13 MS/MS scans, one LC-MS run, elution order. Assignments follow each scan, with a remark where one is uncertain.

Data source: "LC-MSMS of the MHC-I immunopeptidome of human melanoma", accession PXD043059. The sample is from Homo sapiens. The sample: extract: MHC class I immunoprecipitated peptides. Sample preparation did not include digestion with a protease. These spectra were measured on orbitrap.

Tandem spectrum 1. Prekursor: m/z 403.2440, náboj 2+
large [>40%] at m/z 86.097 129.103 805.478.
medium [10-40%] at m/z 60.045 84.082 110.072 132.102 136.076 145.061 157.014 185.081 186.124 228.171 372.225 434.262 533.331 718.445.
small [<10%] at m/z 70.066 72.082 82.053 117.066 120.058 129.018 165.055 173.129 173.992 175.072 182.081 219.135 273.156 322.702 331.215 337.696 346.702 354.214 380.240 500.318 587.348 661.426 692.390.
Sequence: SGKVKSSL (99%)
Elemental formula: C34H64N10O12
Intensity explained: 61%
Identified fragments: 132.10 y_1 | 219.14 y_2 | 434.26 y_4 | 533.33 y_5 | 661.43 y_6 | 331.22 y_6^2 | 718.45 y_7 | 145.06 b_2 | 273.16 b_3 | 372.23 b_4 | 500.32 b_5 | 587.35 b_6 | 337.70 b_7^2 | 322.70 y_6-NH3^2 | 354.21 b_4-H2O | 60.05 a_1 | 117.07 a_2 | 805.48 prec | 175.07 internal SS | 186.12 internal GK | 228.17 internal KV | 72.08 imm. V | 84.08 imm. K-NH3 | 86.10 imm. L/I

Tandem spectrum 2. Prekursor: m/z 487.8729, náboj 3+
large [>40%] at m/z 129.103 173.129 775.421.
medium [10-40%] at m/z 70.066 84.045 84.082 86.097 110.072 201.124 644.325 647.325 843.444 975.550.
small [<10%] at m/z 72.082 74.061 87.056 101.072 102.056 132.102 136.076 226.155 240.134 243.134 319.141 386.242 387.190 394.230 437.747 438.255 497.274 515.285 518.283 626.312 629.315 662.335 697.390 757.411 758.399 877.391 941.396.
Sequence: RQHM[Oxidation]ENEMAHY (50%); alternatively RQHMENEM[Oxidation]AHY (10%); alternatively something unlisted (40%)
The doubt is over which residue is modified.
Identified fragments (first sequence): 319.14 y_2 | 941.40 b_7 | 877.39 b_7-CH4SO | 394.23 a_3 | 84.05 imm. E-H2O | 87.06 imm. N | 101.07 imm. Q | 102.06 imm. E | 110.07 imm. H | 136.08 imm. Y

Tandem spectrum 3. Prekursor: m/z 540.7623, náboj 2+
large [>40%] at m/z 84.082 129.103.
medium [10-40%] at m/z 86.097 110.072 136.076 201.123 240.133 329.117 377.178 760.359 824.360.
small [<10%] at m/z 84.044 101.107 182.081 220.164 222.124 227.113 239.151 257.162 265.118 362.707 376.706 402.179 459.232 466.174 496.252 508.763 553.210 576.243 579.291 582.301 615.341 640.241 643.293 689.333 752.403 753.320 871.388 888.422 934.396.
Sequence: KQALSSHM[Oxidation]Y (99%)
Elemental formula: C46H73N13O15S
Intensity explained: 65%
Identified fragments: 182.08 y_1 | 329.12 y_2 | 466.17 y_3 | 553.21 y_4 | 640.24 y_5 | 753.32 y_6 | 824.36 y_7 | 257.16 b_2 | 615.34 b_6 | 752.40 b_7 | 376.71 b_7^2 | 265.12 y_2-CH4SO | 402.18 y_3-CH4SO | 576.24 y_5-CH4SO | 760.36 y_7-CH4SO | 888.42 y_8-CH4SO | 239.15 b_2-H2O | 240.13 b_2-NH3 | 101.11 a_1 | 508.76 prec-CH4SO^2 | 84.04 imm. Q-NH3 | 84.08 imm. K-NH3 | 86.10 imm. L/I | 110.07 imm. H | 136.08 imm. Y

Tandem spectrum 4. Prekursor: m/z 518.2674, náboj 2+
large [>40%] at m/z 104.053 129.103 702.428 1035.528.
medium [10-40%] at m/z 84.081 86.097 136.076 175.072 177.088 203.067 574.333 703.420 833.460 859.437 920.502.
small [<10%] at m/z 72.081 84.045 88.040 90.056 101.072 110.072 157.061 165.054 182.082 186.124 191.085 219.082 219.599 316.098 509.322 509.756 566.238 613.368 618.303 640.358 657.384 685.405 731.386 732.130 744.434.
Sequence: DSMKRLQSA (99%)
Elemental formula: C41H74N14O15S
Intensity explained: 74%
Identified fragments: 90.06 y_1 | 177.09 y_2 | 574.33 y_5 | 702.43 y_6 | 833.46 y_7 | 920.50 y_8 | 203.07 b_2 | 618.30 b_5 | 731.39 b_6 | 859.44 b_7 | 685.41 y_6-NH3 | 316.10 b_3-H2O | 88.04 a_1 | 175.07 a_2 | 509.76 prec-NH3^2 | 1035.53 prec | 191.09 internal SM-CO | 219.08 internal SM | 84.05 imm. Q-NH3 | 84.08 imm. K-NH3 | 86.10 imm. L/I | 101.07 imm. Q | 104.05 imm. M

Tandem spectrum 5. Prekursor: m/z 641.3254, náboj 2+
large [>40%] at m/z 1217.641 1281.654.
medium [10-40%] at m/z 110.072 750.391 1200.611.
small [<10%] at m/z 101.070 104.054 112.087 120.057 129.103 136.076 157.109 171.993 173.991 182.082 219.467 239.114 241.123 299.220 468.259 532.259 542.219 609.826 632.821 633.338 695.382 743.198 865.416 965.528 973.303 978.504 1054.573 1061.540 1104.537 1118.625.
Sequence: RM[Oxidation]IDVQNRAY (90%)
Elemental formula: C53H88N18O17S
Intensity explained: 17%
Identified fragments: 182.08 y_1 | 750.39 y_6 | 865.42 y_7 | 978.50 y_8 | 532.26 b_4 | 1061.54 y_9-CH4SO | 468.26 b_4-CH4SO | 695.38 b_6-CH4SO | 965.53 b_8-CH4SO | 101.07 imm. Q | 104.05 imm. M | 112.09 imm. R-NH3 | 136.08 imm. Y

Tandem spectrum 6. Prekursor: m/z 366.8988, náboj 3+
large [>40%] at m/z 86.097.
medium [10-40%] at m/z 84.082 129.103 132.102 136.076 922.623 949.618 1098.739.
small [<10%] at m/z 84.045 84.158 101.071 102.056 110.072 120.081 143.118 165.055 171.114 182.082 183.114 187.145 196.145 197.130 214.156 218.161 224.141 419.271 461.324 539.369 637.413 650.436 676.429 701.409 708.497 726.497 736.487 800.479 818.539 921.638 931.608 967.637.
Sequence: KAVVIRHLY (90%)
Elemental formula: C52H87N15O11
Intensity explained: 54%
Identified fragments: 182.08 y_1 | 701.41 y_5 | 800.48 y_6 | 183.11 b_2-NH3 | 650.44 b_6-NH3 | 143.12 internal AV-CO | 171.11 internal AV | 84.08 imm. K-NH3 | 86.10 imm. L/I | 110.07 imm. H | 136.08 imm. Y

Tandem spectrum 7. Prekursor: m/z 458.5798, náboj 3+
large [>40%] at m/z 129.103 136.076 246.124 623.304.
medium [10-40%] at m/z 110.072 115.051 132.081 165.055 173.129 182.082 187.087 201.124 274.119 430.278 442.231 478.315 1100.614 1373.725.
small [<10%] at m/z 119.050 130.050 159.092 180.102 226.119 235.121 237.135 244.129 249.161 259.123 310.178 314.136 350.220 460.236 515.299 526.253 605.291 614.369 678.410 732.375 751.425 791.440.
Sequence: SWKLVHPTDKY (99%)
Elemental formula: C65H96N16O17
Intensity explained: 63%
Identified fragments: 182.08 y_1 | 310.18 y_2 | 526.25 y_4 | 623.30 y_5 | 1100.61 y_9 | 274.12 b_2 | 515.30 b_4 | 614.37 b_5 | 751.43 b_6 | 605.29 y_5-H2O | 246.12 a_2 | 1373.73 prec | 235.12 internal HP | 237.14 internal VH | 244.13 internal DK | 314.14 internal PTD | 350.22 internal LVH | 442.23 internal PTDK | 478.32 internal KLVH | 110.07 imm. H | 136.08 imm. Y | 159.09 imm. W

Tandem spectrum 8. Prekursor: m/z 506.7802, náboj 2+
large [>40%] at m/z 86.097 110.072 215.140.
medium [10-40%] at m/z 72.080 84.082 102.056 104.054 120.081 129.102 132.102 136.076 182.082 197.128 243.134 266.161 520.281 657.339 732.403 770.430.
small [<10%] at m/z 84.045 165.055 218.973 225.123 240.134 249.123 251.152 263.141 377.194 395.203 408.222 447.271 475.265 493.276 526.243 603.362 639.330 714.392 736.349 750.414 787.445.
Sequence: ELLHKEML (99%)
Elemental formula: C45H77N11O13S
Intensity explained: 74%
Identified fragments: 132.10 y_1 | 263.14 y_2 | 520.28 y_4 | 657.34 y_5 | 770.43 y_6 | 243.13 b_2 | 493.28 b_4 | 750.41 b_6 | 639.33 y_5-H2O | 225.12 b_2-H2O | 475.27 b_4-H2O | 603.36 b_5-H2O | 732.40 b_6-H2O | 102.06 a_1 | 215.14 a_2 | 251.15 internal LH | 266.16 internal HK | 377.19 internal HKE-H2O | 395.20 internal HKE | 526.24 internal HKEM | 84.05 imm. E-H2O | 84.08 imm. K-NH3 | 86.10 imm. L/I | 104.05 imm. M | 110.07 imm. H

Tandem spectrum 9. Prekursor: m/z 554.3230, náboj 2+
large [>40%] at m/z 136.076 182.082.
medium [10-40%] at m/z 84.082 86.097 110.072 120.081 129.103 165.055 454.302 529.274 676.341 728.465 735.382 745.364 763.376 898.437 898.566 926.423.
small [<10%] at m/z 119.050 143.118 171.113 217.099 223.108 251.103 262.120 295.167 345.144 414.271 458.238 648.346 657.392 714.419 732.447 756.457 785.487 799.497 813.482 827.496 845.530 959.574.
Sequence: RMKQLVGLY (98%)
Elemental formula: C50H86N14O12S
Intensity explained: 41%
Identified fragments: 182.08 y_1 | 295.17 y_2 | 657.39 b_5 | 756.46 b_6 | 813.48 b_7 | 728.47 a_6 | 785.49 a_7 | 84.08 imm. K-NH3 | 86.10 imm. L/I | 136.08 imm. Y

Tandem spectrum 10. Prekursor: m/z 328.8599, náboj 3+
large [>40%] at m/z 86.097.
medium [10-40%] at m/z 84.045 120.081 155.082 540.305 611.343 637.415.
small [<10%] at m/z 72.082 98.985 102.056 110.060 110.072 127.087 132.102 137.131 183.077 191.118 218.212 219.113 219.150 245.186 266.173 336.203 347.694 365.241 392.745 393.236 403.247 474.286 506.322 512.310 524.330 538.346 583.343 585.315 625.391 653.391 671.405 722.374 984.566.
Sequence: EAFVRHIL (99%)
Elemental formula: C46H73N13O11
Intensity explained: 78%
Identified fragments: 132.10 y_1 | 245.19 y_2 | 538.35 y_4 | 637.42 y_5 | 392.75 y_6^2 | 183.08 b_2-H2O | 585.32 b_5-H2O | 722.37 b_6-H2O | 102.06 a_1 | 984.57 prec | 191.12 internal AF-CO | 219.11 internal AF | 393.24 internal VRH | 403.25 internal FVR | 474.29 internal AFVR | 506.32 internal VRHI | 540.31 internal FVRH | 72.08 imm. V | 84.05 imm. E-H2O | 86.10 imm. L/I | 110.07 imm. H | 120.08 imm. F

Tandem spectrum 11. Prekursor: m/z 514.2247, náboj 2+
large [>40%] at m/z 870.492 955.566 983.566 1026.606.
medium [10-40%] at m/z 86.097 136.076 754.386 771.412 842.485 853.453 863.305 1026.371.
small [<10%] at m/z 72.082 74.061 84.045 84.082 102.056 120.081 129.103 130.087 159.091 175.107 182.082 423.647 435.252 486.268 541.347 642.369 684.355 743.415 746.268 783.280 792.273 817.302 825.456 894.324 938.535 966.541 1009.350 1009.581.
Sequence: TTDDWKDF (55%); alternatively TTVGYGDM[Oxidation]AP (5%); alternatively something unlisted (40%)
Another sequence also explains some of the peaks.
Identified fragments (first sequence): 74.06 a_1 | 175.11 a_2 | 84.08 imm. K-NH3 | 120.08 imm. F | 159.09 imm. W

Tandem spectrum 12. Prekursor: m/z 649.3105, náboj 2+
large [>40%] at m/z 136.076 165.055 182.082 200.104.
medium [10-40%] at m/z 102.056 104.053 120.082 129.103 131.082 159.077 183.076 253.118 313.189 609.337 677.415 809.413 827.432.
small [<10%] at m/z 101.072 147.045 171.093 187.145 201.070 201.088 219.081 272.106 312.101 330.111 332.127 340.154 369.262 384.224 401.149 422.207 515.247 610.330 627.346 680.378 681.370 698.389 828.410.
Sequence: AQLAGSVAEMSAY (99%)
Elemental formula: C55H88N14O20S
Intensity explained: 76%
Identified fragments: 182.08 y_1 | 253.12 y_2 | 340.15 y_3 | 200.10 b_2 | 313.19 b_3 | 384.22 b_4 | 627.35 b_7 | 698.39 b_8 | 827.43 b_9 | 183.08 b_2-NH3 | 609.34 b_7-H2O | 610.33 b_7-NH3 | 680.38 b_8-H2O | 681.37 b_8-NH3 | 809.41 b_9-H2O | 131.08 internal SA-CO | 159.08 internal SA | 201.07 internal MS-H2O | 201.09 internal AE | 219.08 internal MS | 332.13 internal AEM | 101.07 imm. Q | 102.06 imm. E | 104.05 imm. M | 136.08 imm. Y

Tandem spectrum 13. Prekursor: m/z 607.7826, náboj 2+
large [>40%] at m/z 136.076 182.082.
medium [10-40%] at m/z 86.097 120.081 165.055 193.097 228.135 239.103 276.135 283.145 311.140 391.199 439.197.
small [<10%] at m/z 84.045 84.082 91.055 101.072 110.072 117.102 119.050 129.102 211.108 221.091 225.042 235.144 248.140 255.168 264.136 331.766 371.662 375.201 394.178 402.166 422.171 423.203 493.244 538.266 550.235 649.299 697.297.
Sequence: VQYFQFYGY (99%)
Elemental formula: C62H75N11O15
Intensity explained: 76%
Identified fragments: 182.08 y_1 | 239.10 y_2 | 402.17 y_3 | 228.14 b_2 | 391.20 b_3 | 538.27 b_4 | 221.09 y_2-H2O | 211.11 b_2-NH3 | 649.30 b_5-NH3 | 248.14 internal FQ-CO | 276.14 internal FQ | 283.15 internal YF-CO | 311.14 internal YF | 423.20 internal FQF | 439.20 internal QYF | 84.05 imm. Q-NH3 | 101.07 imm. Q | 120.08 imm. F | 136.08 imm. Y